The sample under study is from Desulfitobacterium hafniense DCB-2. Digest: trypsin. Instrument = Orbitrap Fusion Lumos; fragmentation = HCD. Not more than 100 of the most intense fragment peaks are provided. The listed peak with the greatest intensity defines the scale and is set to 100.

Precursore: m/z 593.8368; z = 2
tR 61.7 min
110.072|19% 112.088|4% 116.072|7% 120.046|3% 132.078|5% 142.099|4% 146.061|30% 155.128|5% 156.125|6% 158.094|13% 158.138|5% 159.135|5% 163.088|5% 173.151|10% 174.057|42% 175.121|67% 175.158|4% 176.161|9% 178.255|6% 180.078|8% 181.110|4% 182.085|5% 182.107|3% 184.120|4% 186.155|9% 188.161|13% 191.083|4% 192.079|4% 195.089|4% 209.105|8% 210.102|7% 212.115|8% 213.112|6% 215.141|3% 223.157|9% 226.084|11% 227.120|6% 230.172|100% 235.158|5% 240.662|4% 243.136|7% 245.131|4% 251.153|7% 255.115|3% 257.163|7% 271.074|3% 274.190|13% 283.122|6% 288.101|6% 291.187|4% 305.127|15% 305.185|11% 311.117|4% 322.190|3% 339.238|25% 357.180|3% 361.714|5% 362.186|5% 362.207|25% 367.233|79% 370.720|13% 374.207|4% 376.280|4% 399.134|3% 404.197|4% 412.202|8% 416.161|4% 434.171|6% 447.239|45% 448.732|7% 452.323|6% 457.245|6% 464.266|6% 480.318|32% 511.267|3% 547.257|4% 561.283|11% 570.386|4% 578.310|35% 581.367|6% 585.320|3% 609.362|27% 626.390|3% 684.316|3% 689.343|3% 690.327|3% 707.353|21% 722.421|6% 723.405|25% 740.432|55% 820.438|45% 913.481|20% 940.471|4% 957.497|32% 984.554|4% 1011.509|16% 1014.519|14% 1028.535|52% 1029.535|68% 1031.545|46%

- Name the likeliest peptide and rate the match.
  (tmt)-HIENW(kyn)VR
Probability correct: 0.90

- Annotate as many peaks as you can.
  {"y1": 175.121, "y2": 274.190, "y3": 464.266, "y4": 578.310, "y5": 707.353, "y6": 820.438, "b1": 367.233, "b2": 480.318, "b3": 609.362, "b4": 723.405, "b4^2+": 362.207, "b5": 913.481, "b5^2+": 457.245, "y1-NH3": 158.094, "y2-NH3": 257.163, "y3-NH3": 447.239, "y4-NH3": 561.283, "y5-H2O": 689.343, "y5-NH3": 690.327, "b5-NH3^2+": 448.732, "a1": 339.238, "a2": 452.323, "a3": 581.367, "prec-NH3^2+": 585.320, "int. IE-CO": 215.141, "int. IE": 243.136, "int. NW(kyn)": 305.127, "int. IEN": 357.180, "int. NW(kyn)V": 404.197, "int. ENW(kyn)-H2O": 416.161, "int. ENW(kyn)": 434.171, "int. IENW(kyn)": 547.257, "immonium H": 110.072, "immonium R-NH3": 112.088, "intact tag": 230.172}

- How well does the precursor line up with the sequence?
  Referenced to the computed m/z of 593.8301, the error is +11.2 ppm.

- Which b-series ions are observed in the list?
  b1, b2, b3, b4 and b5.

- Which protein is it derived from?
  Bifunctional protein GlmU (glmU, B8FY55), residues 443 to 449.

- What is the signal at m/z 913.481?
  The m/z 913.481 peak is b5, meaning the first 5 residues (HIENW), charge 1+.